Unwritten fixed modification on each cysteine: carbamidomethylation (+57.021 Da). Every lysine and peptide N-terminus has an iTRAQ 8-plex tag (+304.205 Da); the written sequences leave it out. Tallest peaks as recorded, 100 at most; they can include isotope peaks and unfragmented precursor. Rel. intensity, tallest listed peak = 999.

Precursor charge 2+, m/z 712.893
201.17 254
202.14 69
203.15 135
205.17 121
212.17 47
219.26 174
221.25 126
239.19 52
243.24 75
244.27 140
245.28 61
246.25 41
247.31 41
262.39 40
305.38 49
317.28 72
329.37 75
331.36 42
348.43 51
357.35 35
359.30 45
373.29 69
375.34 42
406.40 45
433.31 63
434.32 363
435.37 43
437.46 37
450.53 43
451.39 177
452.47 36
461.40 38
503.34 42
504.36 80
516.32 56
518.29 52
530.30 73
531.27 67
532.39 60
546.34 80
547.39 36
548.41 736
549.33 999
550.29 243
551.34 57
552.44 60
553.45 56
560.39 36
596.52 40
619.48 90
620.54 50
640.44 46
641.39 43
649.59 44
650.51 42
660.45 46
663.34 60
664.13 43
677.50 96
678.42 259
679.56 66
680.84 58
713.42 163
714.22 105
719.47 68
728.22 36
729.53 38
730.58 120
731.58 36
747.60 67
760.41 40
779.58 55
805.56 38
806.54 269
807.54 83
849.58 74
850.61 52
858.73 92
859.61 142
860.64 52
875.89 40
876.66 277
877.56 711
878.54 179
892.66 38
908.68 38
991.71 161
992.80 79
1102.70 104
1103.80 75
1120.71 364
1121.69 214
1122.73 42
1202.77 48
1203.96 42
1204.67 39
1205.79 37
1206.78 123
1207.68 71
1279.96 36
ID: EDEQAPK 99%
Modified residues: only the fixed ones; Formula: C47[13C]14H101N15[15N]2O21; Source protein: Protein CASC3 (Casc3, Q8K3X0); Precursor neutral mass: 1423.771 Da; Residues the ladder does not order: none
Ions assigned: a1 at 406.40 | b1 at 434.32 | b1 iso1 at 435.37 | y1 at 451.39 | y1 iso1 at 452.47 | y2 at 548.41 | b2 at 549.33 | b2 iso1 at 550.29 | y3 at 619.48 | b3-H2O at 660.45 | b3 at 678.42 | b3 iso1 at 679.56 | y4-H2O at 729.53 | y4-NH3 at 730.58 | y4-NH3 iso1 at 731.58 | y4 at 747.60 | b4 at 806.54 | b4 iso1 at 807.54 | y5-NH3 at 859.61 | y5-NH3 iso1 at 860.64 | y5 at 876.66 | b5 at 877.56 | b5 iso1 at 878.54 | y6 at 991.71 | y6 iso1 at 992.80

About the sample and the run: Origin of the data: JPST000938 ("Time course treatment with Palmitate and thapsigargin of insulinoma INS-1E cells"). Sample from Rattus rattus. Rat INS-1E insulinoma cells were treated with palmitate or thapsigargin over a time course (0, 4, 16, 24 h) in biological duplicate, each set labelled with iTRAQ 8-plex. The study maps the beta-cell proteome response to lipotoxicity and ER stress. Recorded for this sample: material: INS-1E insulinoma cells; strain: INS-1E. Cleaved with trypsin. Precursors were fragmented using CID; instrument: LTQ Orbitrap Velos. MS2 resolution: low (0.5 m/z tolerance).